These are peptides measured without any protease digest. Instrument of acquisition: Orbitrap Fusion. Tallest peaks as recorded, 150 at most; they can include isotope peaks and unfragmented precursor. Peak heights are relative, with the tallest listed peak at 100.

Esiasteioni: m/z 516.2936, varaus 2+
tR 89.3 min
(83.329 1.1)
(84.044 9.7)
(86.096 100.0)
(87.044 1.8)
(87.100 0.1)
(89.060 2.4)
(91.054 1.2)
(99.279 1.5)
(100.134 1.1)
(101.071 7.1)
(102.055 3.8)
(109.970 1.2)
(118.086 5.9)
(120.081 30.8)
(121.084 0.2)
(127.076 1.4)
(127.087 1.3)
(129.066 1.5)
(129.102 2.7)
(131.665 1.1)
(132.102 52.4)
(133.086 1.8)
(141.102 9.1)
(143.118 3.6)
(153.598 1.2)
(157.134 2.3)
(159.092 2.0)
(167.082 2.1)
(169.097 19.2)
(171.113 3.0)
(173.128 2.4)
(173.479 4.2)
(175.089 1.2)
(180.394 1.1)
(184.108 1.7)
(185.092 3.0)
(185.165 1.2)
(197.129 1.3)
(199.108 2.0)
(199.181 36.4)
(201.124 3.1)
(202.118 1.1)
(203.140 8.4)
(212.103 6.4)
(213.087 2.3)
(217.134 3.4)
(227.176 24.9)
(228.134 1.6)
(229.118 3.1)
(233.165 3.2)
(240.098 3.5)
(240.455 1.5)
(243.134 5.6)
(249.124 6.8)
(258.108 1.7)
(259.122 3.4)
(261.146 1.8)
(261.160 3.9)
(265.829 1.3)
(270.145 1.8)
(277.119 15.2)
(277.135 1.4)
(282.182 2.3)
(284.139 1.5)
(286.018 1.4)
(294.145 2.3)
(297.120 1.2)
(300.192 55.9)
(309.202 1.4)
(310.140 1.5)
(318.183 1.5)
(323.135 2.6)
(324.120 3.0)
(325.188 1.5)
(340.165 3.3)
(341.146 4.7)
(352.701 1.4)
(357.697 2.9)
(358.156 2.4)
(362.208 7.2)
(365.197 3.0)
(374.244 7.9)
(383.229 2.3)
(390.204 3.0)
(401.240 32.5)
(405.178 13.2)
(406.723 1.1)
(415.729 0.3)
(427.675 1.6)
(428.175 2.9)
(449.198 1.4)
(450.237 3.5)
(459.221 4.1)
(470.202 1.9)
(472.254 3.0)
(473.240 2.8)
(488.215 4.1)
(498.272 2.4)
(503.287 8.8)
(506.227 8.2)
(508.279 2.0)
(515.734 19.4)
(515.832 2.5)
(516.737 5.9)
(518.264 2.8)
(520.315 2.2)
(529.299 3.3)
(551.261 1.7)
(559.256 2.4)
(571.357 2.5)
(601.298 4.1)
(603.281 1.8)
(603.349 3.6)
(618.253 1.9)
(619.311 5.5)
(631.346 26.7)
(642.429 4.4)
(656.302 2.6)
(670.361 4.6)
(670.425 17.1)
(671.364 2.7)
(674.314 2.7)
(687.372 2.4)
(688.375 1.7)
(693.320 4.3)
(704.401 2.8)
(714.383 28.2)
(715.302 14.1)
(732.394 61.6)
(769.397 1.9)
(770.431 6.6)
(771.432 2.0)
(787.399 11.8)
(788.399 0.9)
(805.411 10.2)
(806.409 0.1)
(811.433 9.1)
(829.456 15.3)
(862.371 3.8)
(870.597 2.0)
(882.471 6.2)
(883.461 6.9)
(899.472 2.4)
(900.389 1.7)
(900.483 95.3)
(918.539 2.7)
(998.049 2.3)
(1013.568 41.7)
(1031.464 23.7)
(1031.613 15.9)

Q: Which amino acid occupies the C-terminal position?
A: The residue is leucine or isoleucine (L/I).

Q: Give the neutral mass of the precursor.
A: The expression (m/z − 1.00728) × 2 evaluates to 1030.573 Da.

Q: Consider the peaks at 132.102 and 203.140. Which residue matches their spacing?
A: Measured gap 71.038 versus residue mass 71.037: a match to alanine (A).

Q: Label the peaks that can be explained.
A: 132.102 (y1 +L) | 203.140 (y2 +A) | 300.192 (y3 +P) | 401.240 (y4 +T) | 529.299 (y5 +Q) | 805.411 (y7 +FE) | 227.176 (b2 +LI) | 374.244 (b3 +F) | 503.287 (b4 +E) | 631.346 (b5 +Q) | 732.394 (b6 +T) | 900.483 (b8 +PA) | 282.182 (y3-H2O) | 383.229 (y4-H2O) | 787.399 (y7-H2O) | 714.383 (b6-H2O) | 811.433 (b7-H2O) | 882.471 (b8-H2O) | 883.461 (b8-NH3) | 199.181 (a2) | 603.349 (a5) | 704.401 (a6) | 141.102 (PA-CO internal) | 169.097 (PA internal) | 171.113 (TP-CO internal) | 199.108 (TP internal) | 233.165 (IF-CO internal) | 240.098 (EQ-H2O internal) | 249.124 (FE-CO internal) | 258.108 (EQ internal) | 261.160 (IF internal) | 270.145 (TPA internal) | 277.119 (FE internal) | 390.204 (IFE internal) | 405.178 (FEQ internal) | 506.227 (FEQT internal) | 518.264 (IFEQ internal) | 84.044 (imm E-H2O) | 86.096 (imm L/I) | 101.071 (imm Q) | 102.055 (imm E) | 120.081 (imm F) | 87.100 (imm L/I isotope) | 121.084 (imm F isotope) | 788.399 (y7-H2O isotope) | 806.409 (y7 isotope)

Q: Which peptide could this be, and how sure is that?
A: LIFEQTPAL
Posterior probability: 99%

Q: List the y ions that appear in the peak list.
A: y1, y2, y3, y4, y5 and y7.

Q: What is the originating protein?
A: Zinc finger protein 8 (ZNF8, P17098), residues 431 to 439.

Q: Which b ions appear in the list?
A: b2, b3, b4, b5, b6 and b8.

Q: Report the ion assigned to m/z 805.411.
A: m/z 805.411 is y7: the last 7 residues (FEQTPAL), charge 1+.